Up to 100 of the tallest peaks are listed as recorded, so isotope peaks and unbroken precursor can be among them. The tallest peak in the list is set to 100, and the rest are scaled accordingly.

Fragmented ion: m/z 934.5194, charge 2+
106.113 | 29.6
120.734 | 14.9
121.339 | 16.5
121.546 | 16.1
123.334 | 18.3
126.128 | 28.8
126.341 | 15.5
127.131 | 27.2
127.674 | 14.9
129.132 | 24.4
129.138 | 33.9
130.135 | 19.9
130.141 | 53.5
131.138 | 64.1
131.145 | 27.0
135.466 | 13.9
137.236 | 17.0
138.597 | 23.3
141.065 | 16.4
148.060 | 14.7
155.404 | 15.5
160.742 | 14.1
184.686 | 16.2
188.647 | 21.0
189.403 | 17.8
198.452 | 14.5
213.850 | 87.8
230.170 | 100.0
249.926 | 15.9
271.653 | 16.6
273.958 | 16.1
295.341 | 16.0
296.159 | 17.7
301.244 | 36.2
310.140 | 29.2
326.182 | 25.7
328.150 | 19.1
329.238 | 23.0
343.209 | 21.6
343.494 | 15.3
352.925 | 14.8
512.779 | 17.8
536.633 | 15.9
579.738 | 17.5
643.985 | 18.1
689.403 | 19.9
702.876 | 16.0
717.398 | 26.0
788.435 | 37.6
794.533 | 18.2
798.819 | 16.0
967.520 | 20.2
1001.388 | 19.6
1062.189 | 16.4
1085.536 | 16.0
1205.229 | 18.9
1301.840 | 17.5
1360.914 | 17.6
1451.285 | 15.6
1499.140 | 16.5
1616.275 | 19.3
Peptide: [TMT6plex]-VTTGEAIPTPETVPAR
Assignment confidence: fairly high
Formula: C79[13C]4H139N20[15N]O27 | Precursor error: -0.6 ppm | Matched intensity: 41% | Bond coverage: 5 of 15 | Protein: Endosulfine, isoform A (endos, Q9VUB8) | Residues: 89-104 | Organism: Drosophila melanogaster | Precursor neutral mass: 1867.024 Da
Fragment annotation:
* 230.170 = intact tag
* 131.138 = reporter
* 130.141 = reporter
* 788.435 = b6
* 301.244 = a1
* 129.138 = reporter
* 126.128 = reporter
* 127.131 = reporter
* 131.145 = reporter
* 717.398 = b5
* 326.182 = y3-17
* 129.132 = reporter
* 329.238 = b1
* 343.209 = y3
* 967.520 = y9
* 130.135 = reporter
* 689.403 = a5

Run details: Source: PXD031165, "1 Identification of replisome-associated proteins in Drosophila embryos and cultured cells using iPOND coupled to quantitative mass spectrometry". The sample was taken from Drosophila melanogaster. iPOND (isolation of proteins on nascent DNA) coupled to TMT quantitative proteomics was used to identify replication fork-associated proteins in post-MZT Drosophila embryos and cultured S2 cells. EdU pulse-labelled samples were compared with thymidine chase controls across biological replicates multiplexed in one TMT experiment per system. Experimental condition: material: whole embryos; time: 3-5 h after egg laying (post-MZT); extract: iPOND streptavidin pull-down of EdU-labelled nascent chromatin; multiplexed conditions: EdU pulse and thymidine chase replicates. Peptides were produced with trypsin as the protease. The technique used to fragment the peptides was HCD.